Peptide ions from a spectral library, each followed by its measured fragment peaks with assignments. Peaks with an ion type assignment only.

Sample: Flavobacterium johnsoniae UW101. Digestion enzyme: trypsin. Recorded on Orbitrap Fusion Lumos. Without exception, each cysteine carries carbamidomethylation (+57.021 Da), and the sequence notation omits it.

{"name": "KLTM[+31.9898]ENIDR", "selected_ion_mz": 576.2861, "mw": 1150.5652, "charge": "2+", "peak_list": [[112.086, 3, "R-NH3 immonium"], [175.118, 35, "y1"], [224.175, 5, "b2-H2O"], [225.159, 4, "b2-NH3"], [242.184, 6, "b2"], [273.117, 5, "y2-NH3"], [403.227, 4, "y3"], [517.269, 7, "y4"], [567.277, 10, "parent-H2O++"], [567.774, 17, "parent-NH3++"], [646.311, 7, "y5"], [809.340, 19, "y6"], [892.375, 5, "y7-H2O"], [910.386, 100, "y7"], [977.455, 8, "b8"], [1005.460, 5, "y8-H2O"], [1023.469, 61, "y8"]]}
Confidence in the match: 90%